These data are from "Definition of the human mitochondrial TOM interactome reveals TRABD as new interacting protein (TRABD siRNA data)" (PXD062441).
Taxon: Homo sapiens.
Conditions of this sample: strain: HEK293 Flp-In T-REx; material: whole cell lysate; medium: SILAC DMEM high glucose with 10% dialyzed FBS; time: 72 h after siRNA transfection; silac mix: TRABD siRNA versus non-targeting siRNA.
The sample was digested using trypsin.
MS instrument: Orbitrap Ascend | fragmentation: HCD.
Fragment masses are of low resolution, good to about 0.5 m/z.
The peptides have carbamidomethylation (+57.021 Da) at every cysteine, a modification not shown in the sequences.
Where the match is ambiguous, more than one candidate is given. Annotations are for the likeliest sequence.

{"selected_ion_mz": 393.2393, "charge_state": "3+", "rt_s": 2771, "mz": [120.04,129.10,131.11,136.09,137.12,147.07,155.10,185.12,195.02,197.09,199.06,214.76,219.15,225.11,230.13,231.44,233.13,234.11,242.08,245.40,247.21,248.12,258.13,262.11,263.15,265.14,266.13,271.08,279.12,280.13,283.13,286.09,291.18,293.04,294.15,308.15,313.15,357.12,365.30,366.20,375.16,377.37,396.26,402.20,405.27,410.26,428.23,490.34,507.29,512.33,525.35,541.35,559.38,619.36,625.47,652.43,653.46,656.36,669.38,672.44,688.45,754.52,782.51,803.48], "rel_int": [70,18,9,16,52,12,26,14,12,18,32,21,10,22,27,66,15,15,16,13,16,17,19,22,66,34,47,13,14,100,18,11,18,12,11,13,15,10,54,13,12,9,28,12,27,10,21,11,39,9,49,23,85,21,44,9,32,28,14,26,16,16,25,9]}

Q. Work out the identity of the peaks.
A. 155.10 is y1, 283.13 is y2, 396.26 is y3, 525.35 is y4, 263.15 is y4++, 688.45 is y5, 280.13 is b2, 490.34 is b4, 653.46 is b5, 782.51 is b6, 512.33 is b8++, 137.12 is y1-H2O, 265.14 is y2-H2O, 266.13 is y2-NH3, 365.30 is a3, 136.09 is immonium Y

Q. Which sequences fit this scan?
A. IR(+10.01)LPYELQK(+8.01), almost certain